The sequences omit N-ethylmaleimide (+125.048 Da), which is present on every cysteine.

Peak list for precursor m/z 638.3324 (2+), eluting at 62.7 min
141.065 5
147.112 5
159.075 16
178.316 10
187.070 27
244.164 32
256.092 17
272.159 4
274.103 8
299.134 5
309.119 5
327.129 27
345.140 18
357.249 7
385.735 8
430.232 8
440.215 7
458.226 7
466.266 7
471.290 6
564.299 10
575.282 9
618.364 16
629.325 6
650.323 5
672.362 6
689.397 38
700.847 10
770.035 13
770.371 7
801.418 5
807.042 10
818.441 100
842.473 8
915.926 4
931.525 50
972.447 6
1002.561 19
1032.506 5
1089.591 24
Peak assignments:
mz,ion
147.112,y1
159.075,a2
187.070,b2
244.164,y2
256.092,b3-H2O
272.159,int. SAI
274.103,b3
327.129,b4-H2O
345.140,b4
357.249,y3
430.232,a5
440.215,b5-H2O
458.226,b5
466.266,y8 2+
471.290,y4
618.364,y5
629.325,prec-H2O 2+
672.362,y6-NH3
689.397,y6
801.418,y7-NH3
818.441,y7
931.525,y8
1002.561,y9
1032.506,b10
1089.591,y10
What it could be: {"GESAIEAFNLPK": "near certain"}
PTMs: none
Formula: C57H90N14O19
Theoretical neutral mass: 1274.6507 Da
Matched intensity: 80%
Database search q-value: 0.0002
Observed mass: 1274.650 Da

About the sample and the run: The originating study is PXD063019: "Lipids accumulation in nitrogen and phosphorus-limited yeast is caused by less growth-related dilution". Species in the dataset: Yarrowia lipolytica and Rhodotorula toruloides. The sample: strain: IFO0880; material: cells; method: label-free data-dependent acquisition, Orbitrap Fusion Lumos. The proteins underwent trypsin digestion. The method of fragmentation was HCD.